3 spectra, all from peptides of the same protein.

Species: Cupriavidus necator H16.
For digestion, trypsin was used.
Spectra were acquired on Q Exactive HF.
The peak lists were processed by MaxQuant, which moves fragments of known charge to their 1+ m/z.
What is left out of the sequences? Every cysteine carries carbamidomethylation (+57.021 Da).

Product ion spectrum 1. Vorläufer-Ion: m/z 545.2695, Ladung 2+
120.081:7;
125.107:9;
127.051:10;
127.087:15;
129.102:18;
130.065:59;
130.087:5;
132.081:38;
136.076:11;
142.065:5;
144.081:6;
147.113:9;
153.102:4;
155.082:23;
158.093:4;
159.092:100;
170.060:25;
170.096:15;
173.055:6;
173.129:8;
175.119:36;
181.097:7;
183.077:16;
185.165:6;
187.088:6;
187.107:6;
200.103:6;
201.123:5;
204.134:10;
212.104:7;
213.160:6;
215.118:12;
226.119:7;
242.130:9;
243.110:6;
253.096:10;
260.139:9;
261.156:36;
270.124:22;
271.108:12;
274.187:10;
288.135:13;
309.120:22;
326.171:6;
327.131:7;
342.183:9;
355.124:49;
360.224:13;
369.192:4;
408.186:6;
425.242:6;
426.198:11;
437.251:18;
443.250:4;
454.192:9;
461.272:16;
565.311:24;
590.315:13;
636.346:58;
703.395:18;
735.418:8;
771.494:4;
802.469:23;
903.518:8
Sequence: [Gln->pyro-Glu]-QAGDVAQYVR [very strong]
Marked peaks:
- 136.076: immonium Y
- 155.082: a2
- 158.093: y1-NH3
- 175.119: y1
- 183.077: b2
- 212.104: a3
- 274.187: y2
- 327.131: a4
- 355.124: b4
- 426.198: a5
- 437.251: y3
- 454.192: b5
- 565.311: y4
- 636.346: y5
- 735.418: y6

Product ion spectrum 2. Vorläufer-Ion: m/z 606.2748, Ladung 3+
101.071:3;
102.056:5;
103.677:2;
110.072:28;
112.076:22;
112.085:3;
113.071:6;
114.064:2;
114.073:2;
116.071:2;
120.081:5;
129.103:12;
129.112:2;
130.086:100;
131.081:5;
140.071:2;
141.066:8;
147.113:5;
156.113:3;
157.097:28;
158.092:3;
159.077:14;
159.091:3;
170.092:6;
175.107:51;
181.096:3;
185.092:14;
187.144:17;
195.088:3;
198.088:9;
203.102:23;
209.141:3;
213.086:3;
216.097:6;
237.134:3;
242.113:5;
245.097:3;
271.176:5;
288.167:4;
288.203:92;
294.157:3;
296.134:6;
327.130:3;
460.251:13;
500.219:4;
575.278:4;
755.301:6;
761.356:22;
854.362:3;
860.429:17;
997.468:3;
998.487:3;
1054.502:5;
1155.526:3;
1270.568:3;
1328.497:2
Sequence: TTGGTEDTGHVWDGDLR [very strong]
Marked peaks:
- 102.056: immonium E
- 110.072: immonium H
- 112.085: immonium R-NH3
- 129.112: immonium R
- 131.081: internal-TG-CO
- 141.066: internal-TG-H2O
- 158.092: y1-NH3
- 159.077: internal-TG
- 159.091: immonium W
- 175.107: a2
- 185.092: b2-H2O
- 195.088: internal-GH
- 198.088: internal-TGG-H2O
- 203.102: b2
- 209.141: internal-HV-CO
- 216.097: internal-TGG
- 237.134: internal-HV
- 242.113: b3-H2O
- 271.176: y2-NH3
- 288.203: y2
- 294.157: internal-GHV
- 296.134: internal-TGH
- 460.251: y4
- 575.278: y5
- 761.356: y6
- 860.429: y7
- 1054.502: y9
- 1270.568: y11

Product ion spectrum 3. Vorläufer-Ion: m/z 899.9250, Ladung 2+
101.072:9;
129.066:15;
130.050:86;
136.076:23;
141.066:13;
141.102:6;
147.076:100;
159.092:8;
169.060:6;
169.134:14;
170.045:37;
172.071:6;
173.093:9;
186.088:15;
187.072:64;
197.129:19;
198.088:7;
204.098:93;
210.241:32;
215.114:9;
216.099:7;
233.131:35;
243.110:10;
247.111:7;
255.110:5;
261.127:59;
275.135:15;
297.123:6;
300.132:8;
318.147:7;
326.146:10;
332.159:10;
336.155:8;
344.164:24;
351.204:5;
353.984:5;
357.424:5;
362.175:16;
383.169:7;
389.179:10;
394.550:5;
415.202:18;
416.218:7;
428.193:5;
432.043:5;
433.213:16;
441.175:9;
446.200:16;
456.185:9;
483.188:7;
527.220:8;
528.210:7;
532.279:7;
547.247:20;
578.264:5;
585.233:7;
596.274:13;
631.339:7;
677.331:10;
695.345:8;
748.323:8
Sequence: M[Oxidation]LTAYVWGLSNTGGGAGQ [very strong]
Marked peaks:
- 101.072: immonium Q
- 129.066: y1-H2O
- 130.050: y1-NH3
- 136.076: immonium Y
- 147.076: y1
- 159.092: immonium W
- 172.071: internal-GGG
- 173.093: internal-TA
- 186.088: y2-H2O
- 187.072: y2-NH3
- 197.129: b2-CH4SO
- 198.088: internal-NT-H2O
- 204.098: y2
- 216.099: internal-NT
- 233.131: a2
- 243.110: internal-GGGA
- 261.127: b2
- 275.135: y3
- 318.147: internal-TAY-H2O
- 332.159: y4
- 336.155: internal-TAY
- 344.164: b3-H2O
- 362.175: b3
- 389.179: y5
- 415.202: b4-H2O
- 433.213: b4
- 446.200: y6
- 532.279: b5-CH4SO
- 547.247: y7
- 578.264: b5-H2O
- 596.274: b5
- 677.331: b6-H2O
- 695.345: b6
- 748.323: y9

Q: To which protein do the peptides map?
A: Cbb3-type cytochrome c oxidase subunit (ccoP, Q0K9A9).

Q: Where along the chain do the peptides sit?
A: TTGGTEDTGHVWDGDLR (37-53), QAGDVAQYVR (197-206), MLTAYVWGLSNTGGGAGQ (288-305).

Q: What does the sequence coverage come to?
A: 15% (45 of 305 residues).